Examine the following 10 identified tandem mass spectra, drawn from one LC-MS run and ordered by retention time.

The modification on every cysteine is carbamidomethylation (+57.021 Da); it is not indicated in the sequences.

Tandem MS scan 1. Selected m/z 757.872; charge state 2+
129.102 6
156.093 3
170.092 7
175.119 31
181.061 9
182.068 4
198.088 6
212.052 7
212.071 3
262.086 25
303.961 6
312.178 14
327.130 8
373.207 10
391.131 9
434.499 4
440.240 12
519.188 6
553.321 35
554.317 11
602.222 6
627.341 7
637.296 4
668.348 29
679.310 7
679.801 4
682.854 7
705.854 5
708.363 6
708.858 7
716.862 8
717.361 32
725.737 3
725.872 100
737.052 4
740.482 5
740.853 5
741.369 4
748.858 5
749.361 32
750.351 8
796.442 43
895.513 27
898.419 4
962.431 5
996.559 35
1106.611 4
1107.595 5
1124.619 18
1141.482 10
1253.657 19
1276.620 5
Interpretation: NM[+15.9949]EQTVKDLQHR
Confidence: 0.99
Modifications: oxidation on M2 | Backbone bonds with an ion: 10 of 11
Peak annotations:
| m/z | ion |
|---|---|
| 175.119 | y1 |
| 198.088 | b2-CH4SO |
| 262.086 | b2 |
| 312.178 | y2 |
| 327.130 | b3-CH4SO |
| 391.131 | b3 |
| 440.240 | y3 |
| 519.188 | b4 |
| 553.321 | y4 |
| 602.222 | b5-H2O |
| 668.348 | y5 |
| 725.872 | precursor-CH4SO^2 |
| 749.361 | precursor-NH3^2 |
| 796.442 | y6 |
| 895.513 | y7 |
| 962.431 | b8 |
| 996.559 | y8 |
| 1106.611 | y9-H2O |
| 1107.595 | y9-NH3 |
| 1124.619 | y9 |
| 1253.657 | y10 |

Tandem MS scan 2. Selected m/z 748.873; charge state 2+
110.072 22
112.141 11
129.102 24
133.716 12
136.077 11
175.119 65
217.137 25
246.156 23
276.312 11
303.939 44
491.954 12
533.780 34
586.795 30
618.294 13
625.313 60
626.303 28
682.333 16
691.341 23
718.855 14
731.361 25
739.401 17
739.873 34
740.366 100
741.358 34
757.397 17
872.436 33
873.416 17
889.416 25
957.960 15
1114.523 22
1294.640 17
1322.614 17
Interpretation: MLGEAVRDGGQHAR
Confidence: 0.90
Modifications: none | Backbone bonds with an ion: 6 of 13
Peak annotations:
| m/z | ion |
|---|---|
| 110.072 | imm(H) |
| 175.119 | y1 |
| 217.137 | a2 |
| 246.156 | y2 |
| 533.780 | y10^2 |
| 618.294 | y12-NH3^2 |
| 625.313 | y6 |
| 626.303 | b12^2 |
| 739.401 | b7-H2O |
| 739.873 | precursor-H2O^2 |
| 740.366 | precursor-NH3^2 |
| 757.397 | b7 |
| 872.436 | b8 |
| 1114.523 | b11 |
| 1322.614 | b13 |

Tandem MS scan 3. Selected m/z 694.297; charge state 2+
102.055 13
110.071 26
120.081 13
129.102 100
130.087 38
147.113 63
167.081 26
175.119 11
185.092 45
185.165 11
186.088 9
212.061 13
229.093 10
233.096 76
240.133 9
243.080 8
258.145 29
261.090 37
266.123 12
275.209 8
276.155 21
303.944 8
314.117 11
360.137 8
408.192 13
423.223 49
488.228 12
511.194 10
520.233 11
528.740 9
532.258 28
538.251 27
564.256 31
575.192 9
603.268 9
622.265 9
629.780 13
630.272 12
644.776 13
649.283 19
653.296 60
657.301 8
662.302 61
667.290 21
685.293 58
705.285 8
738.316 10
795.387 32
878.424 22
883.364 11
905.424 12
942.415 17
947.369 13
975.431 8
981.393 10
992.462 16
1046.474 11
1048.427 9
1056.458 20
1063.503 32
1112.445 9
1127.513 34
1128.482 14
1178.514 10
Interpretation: EMANM[+15.9949]KEDFEK
Confidence: 0.99
Modifications: oxidation on M5 | Backbone bonds with an ion: 10 of 10
Peak annotations:
| m/z | ion |
|---|---|
| 102.055 | a1 |
| 120.081 | imm(F) |
| 129.102 | y1-H2O |
| 130.087 | y1-NH3 |
| 147.113 | y1 |
| 186.088 | internal AN |
| 233.096 | a2 |
| 243.080 | b2-H2O |
| 258.145 | y2-H2O |
| 261.090 | b2 |
| 276.155 | y2 |
| 314.117 | b3-H2O |
| 423.223 | y3 |
| 520.233 | y4-H2O |
| 528.740 | y8^2 |
| 532.258 | y9-CH4SO^2 |
| 538.251 | y4 |
| 564.256 | y9^2 |
| 575.192 | b5-H2O |
| 629.780 | y10^2 |
| 649.283 | y5-H2O |
| 657.301 | b6-CH4SO |
| 662.302 | precursor-CH4SO^2 |
| 667.290 | y5 |
| 685.293 | precursor-H2O^2 |
| 795.387 | y6 |
| 878.424 | y7-CH4SO |
| 942.415 | y7 |
| 947.369 | b8-H2O |
| 992.462 | y8-CH4SO |
| 1056.458 | y8 |
| 1063.503 | y9-CH4SO |
| 1112.445 | b9 |
| 1127.513 | y9 |

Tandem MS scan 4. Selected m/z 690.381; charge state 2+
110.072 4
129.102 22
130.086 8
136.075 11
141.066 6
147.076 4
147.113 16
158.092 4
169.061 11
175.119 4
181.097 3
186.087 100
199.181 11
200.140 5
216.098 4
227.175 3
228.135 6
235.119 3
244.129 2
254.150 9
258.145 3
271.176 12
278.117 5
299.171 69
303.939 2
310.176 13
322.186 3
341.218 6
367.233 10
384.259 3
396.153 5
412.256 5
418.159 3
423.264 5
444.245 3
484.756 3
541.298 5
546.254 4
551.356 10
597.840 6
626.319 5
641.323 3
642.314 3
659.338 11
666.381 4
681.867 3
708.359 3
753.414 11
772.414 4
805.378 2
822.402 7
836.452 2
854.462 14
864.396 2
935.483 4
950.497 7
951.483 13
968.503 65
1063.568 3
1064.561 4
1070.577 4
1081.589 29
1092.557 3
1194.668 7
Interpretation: ANLINTSDKLYK
Confidence: 0.99
Modifications: none | Backbone bonds with an ion: 10 of 11
Peak annotations:
| m/z | ion |
|---|---|
| 129.102 | y1-H2O |
| 130.086 | y1-NH3 |
| 136.075 | imm(Y) |
| 147.113 | y1 |
| 158.092 | a2 |
| 169.061 | b2-NH3 |
| 186.087 | b2 |
| 199.181 | internal LI-CO |
| 200.140 | internal NL-CO |
| 216.098 | internal NT |
| 227.175 | internal LI |
| 228.135 | internal NL |
| 244.129 | internal DK |
| 271.176 | a3 |
| 299.171 | b3 |
| 310.176 | y2 |
| 341.218 | internal NLI |
| 384.259 | a4 |
| 412.256 | b4 |
| 418.159 | internal NTSD |
| 423.264 | y3 |
| 444.245 | internal SDKL |
| 484.756 | y8^2 |
| 541.298 | y9^2 |
| 551.356 | y4 |
| 597.840 | y10^2 |
| 666.381 | y5 |
| 681.867 | precursor-NH3^2 |
| 753.414 | y6 |
| 836.452 | y7-H2O |
| 854.462 | y7 |
| 950.497 | y8-H2O |
| 951.483 | y8-NH3 |
| 968.503 | y8 |
| 1063.568 | y9-H2O |
| 1064.561 | y9-NH3 |
| 1070.577 | b10 |
| 1081.589 | y9 |
| 1194.668 | y10 |

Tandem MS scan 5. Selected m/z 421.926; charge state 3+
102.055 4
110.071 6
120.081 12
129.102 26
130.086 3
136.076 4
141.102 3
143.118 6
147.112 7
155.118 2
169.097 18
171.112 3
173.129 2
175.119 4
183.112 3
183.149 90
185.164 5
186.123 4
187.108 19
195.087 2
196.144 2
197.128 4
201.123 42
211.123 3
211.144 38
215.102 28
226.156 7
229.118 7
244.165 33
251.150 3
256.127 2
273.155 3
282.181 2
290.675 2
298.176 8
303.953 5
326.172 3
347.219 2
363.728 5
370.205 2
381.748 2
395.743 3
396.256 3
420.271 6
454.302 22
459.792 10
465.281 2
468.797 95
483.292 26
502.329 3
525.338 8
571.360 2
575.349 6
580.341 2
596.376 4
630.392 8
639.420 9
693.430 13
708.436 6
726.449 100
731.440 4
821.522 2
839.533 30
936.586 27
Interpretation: VDIPISGKPLPK
Confidence: 0.99
Modifications: none | Backbone bonds with an ion: 8 of 11
Peak annotations:
| m/z | ion |
|---|---|
| 129.102 | y1-H2O |
| 130.086 | y1-NH3 |
| 147.112 | y1 |
| 173.129 | internal IS-CO |
| 183.112 | internal IS-H2O |
| 183.149 | internal IP-CO |
| 186.123 | internal GK |
| 187.108 | a2 |
| 201.123 | internal IS |
| 211.144 | internal IP |
| 215.102 | b2 |
| 226.156 | y2-H2O |
| 229.118 | internal DI |
| 244.165 | y2 |
| 273.155 | internal SGK |
| 298.176 | internal PIS |
| 326.172 | internal DIP |
| 363.728 | y7^2 |
| 370.205 | internal SGKP |
| 420.271 | y8^2 |
| 454.302 | y4 |
| 459.792 | y9-H2O^2 |
| 468.797 | y9^2 |
| 483.292 | internal PISGK |
| 525.338 | y10^2 |
| 580.341 | internal PISGKP |
| 639.420 | y6 |
| 708.436 | y7-H2O |
| 726.449 | y7 |
| 821.522 | y8-H2O |
| 839.533 | y8 |
| 936.586 | y9 |

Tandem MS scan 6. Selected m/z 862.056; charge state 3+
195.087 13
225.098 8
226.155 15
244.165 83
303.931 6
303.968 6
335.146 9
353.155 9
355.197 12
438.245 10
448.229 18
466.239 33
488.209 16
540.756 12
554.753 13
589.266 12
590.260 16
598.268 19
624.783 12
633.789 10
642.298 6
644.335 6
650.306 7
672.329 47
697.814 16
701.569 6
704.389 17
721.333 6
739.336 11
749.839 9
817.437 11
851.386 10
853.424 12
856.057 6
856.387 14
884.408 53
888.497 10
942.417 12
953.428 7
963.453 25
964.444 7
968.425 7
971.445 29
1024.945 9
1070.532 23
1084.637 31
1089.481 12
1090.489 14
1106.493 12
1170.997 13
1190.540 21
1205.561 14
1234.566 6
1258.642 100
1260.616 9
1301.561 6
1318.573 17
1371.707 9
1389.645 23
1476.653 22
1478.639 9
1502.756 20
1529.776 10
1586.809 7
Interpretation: TRDDALPDSHSAQTFYENYEPK
Confidence: 0.99
Modifications: none | Backbone bonds with an ion: 14 of 21
Peak annotations:
| m/z | ion |
|---|---|
| 225.098 | internal SH |
| 226.155 | y2-H2O |
| 244.165 | y2 |
| 355.197 | y3-H2O |
| 488.209 | b4 |
| 554.753 | b10^2 |
| 589.266 | b11-H2O^2 |
| 598.268 | b11^2 |
| 624.783 | b12-H2O^2 |
| 633.789 | b12^2 |
| 644.335 | a6 |
| 650.306 | y5 |
| 672.329 | b6 |
| 697.814 | b13^2 |
| 739.336 | b14-H2O^2 |
| 856.057 | precursor-H2O^3 |
| 856.387 | precursor-NH3^3 |
| 884.408 | b8 |
| 942.417 | y7 |
| 953.428 | b9-H2O |
| 971.445 | b9 |
| 1024.945 | b18^2 |
| 1089.481 | y8 |
| 1090.489 | b10-H2O |
| 1106.493 | b19^2 |
| 1170.997 | b20^2 |
| 1190.540 | y9 |
| 1301.561 | y10-NH3 |
| 1318.573 | y10 |
| 1389.645 | y11 |
| 1476.653 | y12 |
| 1478.639 | b14-NH3 |

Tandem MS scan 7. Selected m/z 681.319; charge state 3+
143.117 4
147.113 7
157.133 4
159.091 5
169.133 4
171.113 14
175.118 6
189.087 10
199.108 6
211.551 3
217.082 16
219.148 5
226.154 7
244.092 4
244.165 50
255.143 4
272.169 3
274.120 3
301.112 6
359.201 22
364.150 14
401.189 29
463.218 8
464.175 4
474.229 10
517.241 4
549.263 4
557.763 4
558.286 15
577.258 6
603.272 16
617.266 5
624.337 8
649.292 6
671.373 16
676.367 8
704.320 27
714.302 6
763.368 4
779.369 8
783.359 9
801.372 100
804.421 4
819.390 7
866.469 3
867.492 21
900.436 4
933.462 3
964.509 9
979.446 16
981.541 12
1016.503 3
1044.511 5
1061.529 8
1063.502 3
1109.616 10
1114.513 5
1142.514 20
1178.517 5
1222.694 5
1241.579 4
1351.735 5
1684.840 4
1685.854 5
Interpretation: SEFVWSKDYVPTEDSPR
Confidence: 0.99
Modifications: none | Backbone bonds with an ion: 14 of 16
Peak annotations:
| m/z | ion |
|---|---|
| 159.091 | imm(W) |
| 175.118 | y1 |
| 189.087 | a2 |
| 199.108 | internal PT |
| 217.082 | b2 |
| 255.143 | y2-NH3 |
| 272.169 | y2 |
| 274.120 | internal WS |
| 359.201 | y3 |
| 364.150 | b3 |
| 401.189 | y7^2 |
| 463.218 | b4 |
| 474.229 | y4 |
| 517.241 | internal WSKD |
| 603.272 | y5 |
| 649.292 | b5 |
| 704.320 | y6 |
| 783.359 | y7-H2O |
| 801.372 | y7 |
| 900.436 | y8 |
| 979.446 | b8 |
| 1063.502 | y9 |
| 1114.513 | a9 |
| 1142.514 | b9 |
| 1178.517 | y10 |
| 1241.579 | b10 |
Likely also present: IGGGEYIELKNPVIAQDPK (3+, m/z 681.04): y1 147.113, b2 171.113, y2 244.165, y5 558.286, b6 577.258, y6 671.373, b8 819.390, y8 867.492

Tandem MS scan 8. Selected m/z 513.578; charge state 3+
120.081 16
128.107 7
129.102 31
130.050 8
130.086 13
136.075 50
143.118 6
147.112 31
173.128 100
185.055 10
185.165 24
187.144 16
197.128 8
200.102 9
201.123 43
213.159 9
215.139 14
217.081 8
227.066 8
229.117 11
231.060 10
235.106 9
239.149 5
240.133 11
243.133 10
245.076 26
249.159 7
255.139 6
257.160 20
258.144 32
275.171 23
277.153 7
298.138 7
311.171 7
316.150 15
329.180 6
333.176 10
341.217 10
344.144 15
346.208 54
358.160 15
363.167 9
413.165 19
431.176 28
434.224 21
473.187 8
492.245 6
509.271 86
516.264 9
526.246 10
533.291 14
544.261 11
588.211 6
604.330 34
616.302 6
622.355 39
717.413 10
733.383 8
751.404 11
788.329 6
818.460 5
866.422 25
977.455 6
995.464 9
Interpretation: SIDDLEDELYAQK
Confidence: 0.99
Modifications: none | Backbone bonds with an ion: 11 of 12
Peak annotations:
| m/z | ion |
|---|---|
| 129.102 | y1-H2O |
| 130.086 | y1-NH3 |
| 136.075 | imm(Y) |
| 147.112 | y1 |
| 173.128 | a2 |
| 200.102 | internal AQ |
| 201.123 | b2 |
| 215.139 | internal LE-CO |
| 217.081 | internal ED-CO |
| 227.066 | internal ED-H2O |
| 229.117 | internal ID |
| 231.060 | internal DD |
| 235.106 | internal YA |
| 243.133 | internal LE |
| 245.076 | internal ED |
| 249.159 | internal LY-CO |
| 255.139 | y4^2 |
| 257.160 | y2-H2O |
| 258.144 | y2-NH3 |
| 275.171 | y2 |
| 277.153 | internal LY |
| 298.138 | b3-H2O |
| 316.150 | b3 |
| 329.180 | y3-NH3 |
| 344.144 | internal IDD |
| 346.208 | y3 |
| 358.160 | internal DLE |
| 363.167 | internal YAQ |
| 413.165 | b4-H2O |
| 431.176 | b4 |
| 473.187 | internal DDLE |
| 492.245 | y4-NH3 |
| 509.271 | y4 |
| 516.264 | a5 |
| 526.246 | b5-H2O |
| 544.261 | b5 |
| 622.355 | y5 |
| 733.383 | y6-H2O |
| 751.404 | y6 |
| 788.329 | b7 |
| 866.422 | y7 |
| 977.455 | y8-H2O |
| 995.464 | y8 |
Likely also present: VIQYFATIAVTGEK (3+, m/z 513.95): b2 213.159, y3 333.176, b3 341.217, y4 434.224, y5 533.291, y6 604.330, y7 717.413, y8 818.460

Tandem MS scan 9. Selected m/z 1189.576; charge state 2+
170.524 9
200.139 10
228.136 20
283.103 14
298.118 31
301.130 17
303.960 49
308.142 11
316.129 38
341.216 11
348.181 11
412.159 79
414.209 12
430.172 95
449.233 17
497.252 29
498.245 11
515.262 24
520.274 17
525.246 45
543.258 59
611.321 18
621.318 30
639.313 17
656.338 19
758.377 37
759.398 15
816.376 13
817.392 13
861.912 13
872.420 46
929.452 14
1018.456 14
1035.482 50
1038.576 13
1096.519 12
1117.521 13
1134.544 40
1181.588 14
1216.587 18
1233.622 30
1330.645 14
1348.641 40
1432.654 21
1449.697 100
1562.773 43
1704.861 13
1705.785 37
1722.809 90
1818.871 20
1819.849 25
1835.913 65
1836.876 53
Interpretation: EWNILCITDVVYNHTATNSK
Confidence: 0.99
Modifications: only the fixed ones | Backbone bonds with an ion: 15 of 19
Peak annotations:
| m/z | ion |
|---|---|
| 200.139 | internal NI-CO |
| 228.136 | internal NI |
| 298.118 | b2-H2O |
| 301.130 | internal WN |
| 316.129 | b2 |
| 341.216 | internal NIL |
| 412.159 | b3-H2O |
| 430.172 | b3 |
| 449.233 | y4 |
| 515.262 | a4 |
| 520.274 | y5 |
| 525.246 | b4-H2O |
| 543.258 | b4 |
| 621.318 | y6 |
| 639.313 | b5-NH3 |
| 656.338 | b5 |
| 758.377 | y7 |
| 816.376 | b6 |
| 861.912 | y15^2 |
| 872.420 | y8 |
| 929.452 | b7 |
| 1018.456 | y9-NH3 |
| 1035.482 | y9 |
| 1117.521 | y10-NH3 |
| 1134.544 | y10 |
| 1216.587 | y11-NH3 |
| 1233.622 | y11 |
| 1330.645 | y12-H2O |
| 1348.641 | y12 |
| 1432.654 | y13-NH3 |
| 1449.697 | y13 |
| 1562.773 | y14 |
| 1705.785 | y15-NH3 |
| 1722.809 | y15 |
| 1818.871 | y16-NH3 |
| 1835.913 | y16 |

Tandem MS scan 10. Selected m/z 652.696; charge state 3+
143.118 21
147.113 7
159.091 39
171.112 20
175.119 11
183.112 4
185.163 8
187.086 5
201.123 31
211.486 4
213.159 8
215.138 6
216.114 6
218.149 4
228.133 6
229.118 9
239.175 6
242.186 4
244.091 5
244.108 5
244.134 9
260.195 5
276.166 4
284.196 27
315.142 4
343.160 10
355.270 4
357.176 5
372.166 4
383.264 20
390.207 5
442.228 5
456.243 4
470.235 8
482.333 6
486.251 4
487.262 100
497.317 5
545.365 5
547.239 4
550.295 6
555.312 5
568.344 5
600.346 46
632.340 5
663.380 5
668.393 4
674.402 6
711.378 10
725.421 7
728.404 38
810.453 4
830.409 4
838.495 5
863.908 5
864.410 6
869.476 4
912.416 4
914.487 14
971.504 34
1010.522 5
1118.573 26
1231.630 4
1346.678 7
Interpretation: AVIVVQDIFGWQLPNTR
Confidence: 0.99
Modifications: none | Backbone bonds with an ion: 15 of 16
Peak annotations:
| m/z | ion |
|---|---|
| 143.118 | a2 |
| 159.091 | imm(W) |
| 171.112 | b2 |
| 175.119 | y1 |
| 185.163 | internal VI-CO |
| 201.123 | internal DI-CO |
| 213.159 | internal VI |
| 216.114 | internal GW-CO |
| 228.133 | internal VQ |
| 229.118 | internal DI |
| 244.091 | internal QD |
| 244.108 | internal GW |
| 244.134 | y4^2 |
| 276.166 | y2 |
| 284.196 | b3 |
| 315.142 | internal WQ |
| 343.160 | internal VQD |
| 355.270 | a4 |
| 357.176 | internal QDI |
| 372.166 | internal GWQ |
| 383.264 | b4 |
| 390.207 | y3 |
| 442.228 | internal VVQD |
| 456.243 | internal VQDI |
| 470.235 | y4-NH3 |
| 482.333 | b5 |
| 486.251 | y8^2 |
| 487.262 | y4 |
| 600.346 | y5 |
| 711.378 | y6-NH3 |
| 725.421 | b7 |
| 728.404 | y6 |
| 838.495 | b8 |
| 914.487 | y7 |
| 971.504 | y8 |
| 1118.573 | y9 |
| 1346.678 | y11 |

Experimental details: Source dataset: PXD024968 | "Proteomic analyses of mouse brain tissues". Species sampled: Mus musculus. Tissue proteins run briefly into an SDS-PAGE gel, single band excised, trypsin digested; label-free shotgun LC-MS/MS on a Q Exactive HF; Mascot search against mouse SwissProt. For digestion, trypsin was used. The spectra come from Q Exactive HF, and fragmentation was by HCD.